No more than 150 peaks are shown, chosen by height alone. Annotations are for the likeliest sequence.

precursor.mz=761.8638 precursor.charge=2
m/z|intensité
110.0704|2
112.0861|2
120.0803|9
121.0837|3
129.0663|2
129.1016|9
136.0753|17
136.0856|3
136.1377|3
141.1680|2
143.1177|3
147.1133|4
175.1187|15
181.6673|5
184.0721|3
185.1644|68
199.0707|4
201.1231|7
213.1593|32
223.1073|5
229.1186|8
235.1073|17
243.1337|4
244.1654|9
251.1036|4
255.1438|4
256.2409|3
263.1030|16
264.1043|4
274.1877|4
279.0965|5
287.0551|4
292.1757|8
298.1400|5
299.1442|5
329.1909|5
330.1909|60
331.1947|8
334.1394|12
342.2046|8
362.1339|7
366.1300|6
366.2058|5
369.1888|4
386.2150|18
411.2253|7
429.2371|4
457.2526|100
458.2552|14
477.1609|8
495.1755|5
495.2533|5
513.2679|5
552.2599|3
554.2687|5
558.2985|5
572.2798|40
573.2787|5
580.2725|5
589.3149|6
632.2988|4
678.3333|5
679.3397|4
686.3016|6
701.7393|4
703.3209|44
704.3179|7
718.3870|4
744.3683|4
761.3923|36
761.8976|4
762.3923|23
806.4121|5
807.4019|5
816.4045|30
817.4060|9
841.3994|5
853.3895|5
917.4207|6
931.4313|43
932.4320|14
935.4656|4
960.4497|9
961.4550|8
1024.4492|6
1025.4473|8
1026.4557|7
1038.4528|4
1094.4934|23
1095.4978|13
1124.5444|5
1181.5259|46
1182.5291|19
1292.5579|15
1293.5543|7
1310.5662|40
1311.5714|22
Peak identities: imm(R-NH3) 112.0861 | internal AG 129.0663 | imm(Y) 136.0753 | y1 175.1187 | a2 185.1644 | internal VE-CO 201.1231 | b2 213.1593 | internal SY-CO 223.1073 | internal VE 229.1186 | internal SY 251.1036 | y2-NH3 255.1438 | internal YD 279.0965 | y3 329.1909 | b3 342.2046 | internal SYD 366.1300 | y4-NH3 369.1888 | y4 386.2150 | b4-H2O 411.2253 | b4 429.2371 | y5 457.2526 | y5+i 458.2552 | internal ESYD 495.1755 | y6 572.2798 | y6+i 573.2787 | y7 703.3209 | y7+i 704.3179 | y8 816.4045 | y8+i 817.4060 | y9 931.4313 | y9+i 932.4320 | y10 1094.4934 | y10+i 1095.4978 | y11 1181.5259 | y11+i 1182.5291 | y12-H2O 1292.5579 | y12-H2O+i 1293.5543 | y12 1310.5662 | y12+i 1311.5714
Likeliest peptide: IVESYDLMN[Deamidated]AGGPR
ID confidence: 0.99
Calculated mass: 1521.7133 Da
Explained intensity: 62%
Backbone bonds with an ion: 11 of 13
Neutral mass: 1521.713 Da
Order not shown by the fragments: I1-V2, G12-P13

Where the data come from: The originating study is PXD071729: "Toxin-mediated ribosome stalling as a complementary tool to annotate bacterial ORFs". Origin (species): Mycobacterium tuberculosis H37Rv. Digested with trypsin. Instrument = Orbitrap Eclipse.